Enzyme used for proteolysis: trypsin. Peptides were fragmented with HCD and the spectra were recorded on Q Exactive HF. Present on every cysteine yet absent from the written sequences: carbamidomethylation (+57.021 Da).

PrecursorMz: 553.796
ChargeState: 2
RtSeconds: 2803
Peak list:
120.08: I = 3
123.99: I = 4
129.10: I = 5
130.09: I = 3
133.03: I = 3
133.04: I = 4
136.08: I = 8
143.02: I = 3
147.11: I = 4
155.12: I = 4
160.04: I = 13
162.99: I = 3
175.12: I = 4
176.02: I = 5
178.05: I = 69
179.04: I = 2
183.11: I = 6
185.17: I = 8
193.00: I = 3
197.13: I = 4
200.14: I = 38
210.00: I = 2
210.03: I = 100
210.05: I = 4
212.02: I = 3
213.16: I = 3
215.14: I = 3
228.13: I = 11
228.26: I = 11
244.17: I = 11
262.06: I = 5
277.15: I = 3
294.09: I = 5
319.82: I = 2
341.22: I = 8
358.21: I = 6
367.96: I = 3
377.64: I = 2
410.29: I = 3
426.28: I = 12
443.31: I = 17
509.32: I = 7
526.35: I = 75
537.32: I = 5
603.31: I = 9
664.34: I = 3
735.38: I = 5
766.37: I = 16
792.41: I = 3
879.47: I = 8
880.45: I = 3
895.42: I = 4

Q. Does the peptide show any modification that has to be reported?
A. None to report.

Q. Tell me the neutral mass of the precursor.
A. Using (m/z − 1.00728) × 2, the mass is 1105.577 Da.

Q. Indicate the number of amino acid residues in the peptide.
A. 10 residues in total.

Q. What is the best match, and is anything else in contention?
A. NLLYSSANPK
P(correct): 0.99

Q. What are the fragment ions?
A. 200.14: a2, 766.37: y7, 228.13: b2, 244.17: y2, 603.31: y6, 136.08: imm. Y, 879.47: y8, 341.22: b3, 358.21: y3, 129.10: y1-H2O, 147.11: y1, 130.09: y1-NH3

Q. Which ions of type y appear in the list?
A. y1, y2, y3, y6, y7 and y8.

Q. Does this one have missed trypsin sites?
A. No missed cleavages.